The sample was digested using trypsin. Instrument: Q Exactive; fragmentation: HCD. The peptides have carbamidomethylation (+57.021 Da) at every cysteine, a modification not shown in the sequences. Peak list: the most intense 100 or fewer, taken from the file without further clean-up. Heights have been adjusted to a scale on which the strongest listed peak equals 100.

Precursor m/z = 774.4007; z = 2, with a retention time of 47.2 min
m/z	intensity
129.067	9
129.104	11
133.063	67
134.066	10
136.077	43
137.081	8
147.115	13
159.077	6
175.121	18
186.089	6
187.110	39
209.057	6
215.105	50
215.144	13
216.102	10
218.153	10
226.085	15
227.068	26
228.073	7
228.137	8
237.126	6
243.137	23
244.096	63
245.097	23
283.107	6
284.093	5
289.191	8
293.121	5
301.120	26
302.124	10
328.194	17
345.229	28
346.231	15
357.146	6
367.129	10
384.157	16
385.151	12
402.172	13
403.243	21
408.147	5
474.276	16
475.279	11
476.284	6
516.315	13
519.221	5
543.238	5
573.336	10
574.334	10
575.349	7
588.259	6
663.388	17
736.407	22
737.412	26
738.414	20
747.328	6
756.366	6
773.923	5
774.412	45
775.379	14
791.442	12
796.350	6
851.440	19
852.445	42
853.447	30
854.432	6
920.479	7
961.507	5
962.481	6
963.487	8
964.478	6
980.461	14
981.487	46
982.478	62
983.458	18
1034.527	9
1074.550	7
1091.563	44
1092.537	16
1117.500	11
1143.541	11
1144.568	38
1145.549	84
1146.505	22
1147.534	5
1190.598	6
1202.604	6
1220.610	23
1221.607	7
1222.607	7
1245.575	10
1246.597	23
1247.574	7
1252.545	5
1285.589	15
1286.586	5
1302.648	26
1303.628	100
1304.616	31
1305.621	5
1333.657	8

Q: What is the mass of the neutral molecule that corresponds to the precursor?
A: 1546.787 Da = 2 × (m/z − 1.00728).

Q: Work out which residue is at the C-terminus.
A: Lysine, written K.

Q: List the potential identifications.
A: DVLEGNEQFINAAK (99%)

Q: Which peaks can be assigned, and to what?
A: y1 = 147.115, y2 = 218.153, y3 = 289.191, y5 = 516.315, y6 = 663.388, y7 = 791.442, y8 = 920.479, y9 = 1034.527, y10 = 1091.563, y11 = 1220.610, y12 = 1333.657, b2 = 215.105, b3 = 328.194, b10 = 1145.549, y1-H2O = 129.104, y10-NH3 = 1074.550, y11-H2O = 1202.604, a2 = 187.110, internal EGN-H2O = 283.107, internal EGN = 301.120, internal EGN isotope = 302.124, y11 isotope = 1221.607, y11 2nd isotope = 1222.607

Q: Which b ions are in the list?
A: b2, b3 and b10.

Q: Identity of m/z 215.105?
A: At m/z 215.105: b2, corresponding to the first 2 residues (DV), charge 1+.

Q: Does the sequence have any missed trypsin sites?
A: No missed sites.

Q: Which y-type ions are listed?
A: y1, y2, y3, y5, y6, y7, y8, y9, y10, y11 and y12.